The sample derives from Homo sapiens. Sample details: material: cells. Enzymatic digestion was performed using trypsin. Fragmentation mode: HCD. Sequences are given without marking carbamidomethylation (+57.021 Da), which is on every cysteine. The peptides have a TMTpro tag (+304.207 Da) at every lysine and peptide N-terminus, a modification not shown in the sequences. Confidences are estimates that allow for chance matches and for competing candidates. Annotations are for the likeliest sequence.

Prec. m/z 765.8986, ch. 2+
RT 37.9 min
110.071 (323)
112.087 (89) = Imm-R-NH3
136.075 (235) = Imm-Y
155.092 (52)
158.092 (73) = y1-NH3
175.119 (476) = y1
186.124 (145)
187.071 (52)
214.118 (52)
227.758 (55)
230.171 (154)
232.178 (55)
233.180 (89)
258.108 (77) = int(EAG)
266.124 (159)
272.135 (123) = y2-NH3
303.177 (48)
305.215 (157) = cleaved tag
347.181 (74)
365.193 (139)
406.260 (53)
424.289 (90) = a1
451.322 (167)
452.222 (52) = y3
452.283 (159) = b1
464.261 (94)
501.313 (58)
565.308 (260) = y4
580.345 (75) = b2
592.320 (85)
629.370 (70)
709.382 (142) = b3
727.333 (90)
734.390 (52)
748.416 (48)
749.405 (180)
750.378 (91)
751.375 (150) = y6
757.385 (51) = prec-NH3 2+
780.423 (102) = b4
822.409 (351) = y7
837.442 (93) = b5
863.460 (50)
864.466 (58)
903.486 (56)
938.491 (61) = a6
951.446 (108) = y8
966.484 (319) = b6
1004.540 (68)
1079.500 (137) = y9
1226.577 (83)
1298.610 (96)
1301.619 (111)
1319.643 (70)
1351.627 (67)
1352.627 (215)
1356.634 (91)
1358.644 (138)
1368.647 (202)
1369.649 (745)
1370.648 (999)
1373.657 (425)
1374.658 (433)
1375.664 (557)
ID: FQEAGELYNR
Confidence: 99%
Also possible: nothing close
Formula: C62[13C]7H104N16[15N]2O21 | Calculated monoisotopic mass: 1529.7799 Da | Precursor error: +1.8 ppm | Matched intensity: 33% | Bonds covered: 8 of 9 | From protein: Protein RRP5 homolog (PDCD11, Q14690) | Position in protein: 1707-1716 | Taxon: Homo sapiens | Order not fixed by the main ion series: Y8-N9